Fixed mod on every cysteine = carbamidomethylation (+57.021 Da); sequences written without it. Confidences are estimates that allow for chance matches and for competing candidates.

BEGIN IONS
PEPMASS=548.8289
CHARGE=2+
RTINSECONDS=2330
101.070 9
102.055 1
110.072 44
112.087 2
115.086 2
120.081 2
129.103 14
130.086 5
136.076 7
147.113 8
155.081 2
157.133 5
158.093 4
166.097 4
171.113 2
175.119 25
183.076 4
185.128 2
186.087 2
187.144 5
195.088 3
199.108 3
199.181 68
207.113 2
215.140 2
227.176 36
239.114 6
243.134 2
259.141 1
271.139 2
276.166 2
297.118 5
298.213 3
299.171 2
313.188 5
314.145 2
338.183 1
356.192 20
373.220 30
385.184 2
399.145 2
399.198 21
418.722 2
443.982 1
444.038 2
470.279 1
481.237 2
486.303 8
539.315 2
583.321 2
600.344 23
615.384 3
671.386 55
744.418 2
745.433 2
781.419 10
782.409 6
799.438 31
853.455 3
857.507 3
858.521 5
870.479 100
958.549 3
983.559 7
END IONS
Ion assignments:
  175.119 y1
  276.166 y2
  373.220 y3
  486.303 y4
  600.344 y5
  671.386 y6
  799.438 y7
  870.479 y8
  983.559 y9
  227.176 b2
  298.213 b3
  158.093 y1-NH3
  259.141 y2-NH3
  356.192 y3-NH3
  583.321 y5-NH3
  782.409 y7-NH3
  853.455 y8-NH3
  199.181 a2
  157.133 int(LA-CO)
  171.113 int(PT-CO)
  185.128 int(LA)
  186.087 int(AN)
  199.108 int(PT)
  271.139 int(AQA)
  299.171 int(ANL)
  313.188 int(LAQ)
  314.145 int(QAN)
  385.184 int(AQAN)
  101.070 imm(Q)
  112.087 imm(R-NH3)
Peptide call: LLAQANLPTR
Confidence in the match: 99%
Modified residues: none; Molecular formula: C48H85N15O14; Monoisotopic mass: 1095.6400 Da; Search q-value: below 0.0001; Protein: Alcohol dehydrogenase, iron-dependent (FUT82_01120, A0A0B7GWS6); Precursor neutral mass: 1095.643 Da; Order not fixed by the main ion series: none

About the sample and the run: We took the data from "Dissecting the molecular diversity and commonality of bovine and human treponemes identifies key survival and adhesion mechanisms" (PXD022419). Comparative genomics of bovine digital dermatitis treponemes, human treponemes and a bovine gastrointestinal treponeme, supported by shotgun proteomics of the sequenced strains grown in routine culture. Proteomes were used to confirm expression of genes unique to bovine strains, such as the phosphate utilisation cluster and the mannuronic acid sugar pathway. Recorded for this sample: material: cell pellet. The protease here was trypsin. Instrument used: Q Exactive.